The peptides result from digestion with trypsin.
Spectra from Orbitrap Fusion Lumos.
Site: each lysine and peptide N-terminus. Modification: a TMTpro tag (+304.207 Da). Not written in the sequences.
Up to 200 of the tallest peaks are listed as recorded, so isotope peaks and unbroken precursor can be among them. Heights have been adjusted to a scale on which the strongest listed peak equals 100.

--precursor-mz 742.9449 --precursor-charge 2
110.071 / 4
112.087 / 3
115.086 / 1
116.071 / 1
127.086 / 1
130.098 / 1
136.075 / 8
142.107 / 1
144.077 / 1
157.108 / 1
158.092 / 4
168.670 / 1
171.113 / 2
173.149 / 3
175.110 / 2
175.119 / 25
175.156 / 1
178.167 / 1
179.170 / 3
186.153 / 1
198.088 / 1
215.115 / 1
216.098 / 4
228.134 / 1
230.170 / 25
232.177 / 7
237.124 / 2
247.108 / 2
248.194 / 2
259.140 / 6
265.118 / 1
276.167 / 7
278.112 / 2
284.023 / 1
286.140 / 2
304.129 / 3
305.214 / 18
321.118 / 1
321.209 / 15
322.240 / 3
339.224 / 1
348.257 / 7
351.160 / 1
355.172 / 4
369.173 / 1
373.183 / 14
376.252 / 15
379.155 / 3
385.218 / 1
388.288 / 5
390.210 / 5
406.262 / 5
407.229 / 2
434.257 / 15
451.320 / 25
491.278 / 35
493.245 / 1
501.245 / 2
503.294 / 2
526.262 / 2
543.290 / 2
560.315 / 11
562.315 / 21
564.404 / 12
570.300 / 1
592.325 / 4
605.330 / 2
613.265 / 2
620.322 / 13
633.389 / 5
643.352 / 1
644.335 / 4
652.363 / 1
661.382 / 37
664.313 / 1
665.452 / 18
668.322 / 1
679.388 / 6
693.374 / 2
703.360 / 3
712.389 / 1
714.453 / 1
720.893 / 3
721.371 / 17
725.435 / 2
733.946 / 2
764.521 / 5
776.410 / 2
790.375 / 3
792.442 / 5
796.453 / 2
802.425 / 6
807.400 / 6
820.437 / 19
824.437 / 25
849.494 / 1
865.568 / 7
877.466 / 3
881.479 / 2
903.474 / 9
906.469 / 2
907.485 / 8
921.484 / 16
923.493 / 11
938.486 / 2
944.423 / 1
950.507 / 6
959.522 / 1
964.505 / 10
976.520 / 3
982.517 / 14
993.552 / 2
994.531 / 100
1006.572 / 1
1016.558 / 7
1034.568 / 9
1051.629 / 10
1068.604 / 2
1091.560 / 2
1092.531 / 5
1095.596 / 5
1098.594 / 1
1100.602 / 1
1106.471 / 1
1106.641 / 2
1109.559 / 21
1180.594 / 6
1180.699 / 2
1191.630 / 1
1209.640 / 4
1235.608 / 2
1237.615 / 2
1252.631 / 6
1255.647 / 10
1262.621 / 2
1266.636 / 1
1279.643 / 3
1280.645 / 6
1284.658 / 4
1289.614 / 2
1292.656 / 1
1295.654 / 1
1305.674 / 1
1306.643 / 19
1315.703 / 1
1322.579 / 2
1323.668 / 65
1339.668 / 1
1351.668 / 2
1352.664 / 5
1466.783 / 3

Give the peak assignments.
305.21 is intact tag, 406.26 is a1, 434.26 is b1, 451.32 is y1, 491.28 is b2, 564.40 is y2, 592.33 is a3, 620.32 is b3, 665.45 is y3, 693.37 is a4, 703.36 is b4-18, 721.37 is b4, 733.95 is parent-18^2, 764.52 is y4, 792.44 is a5, 802.43 is b5-18, 820.44 is b5, 865.57 is y5, 903.47 is b6-18, 921.48 is b6, 1006.57 is a7, 1016.56 is b7-18, 1034.57 is b7, 1051.63 is y7

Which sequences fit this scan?
EGETVTLK
Probability correct: 99%

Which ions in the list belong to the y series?
y1, y2, y3, y4, y5 and y7.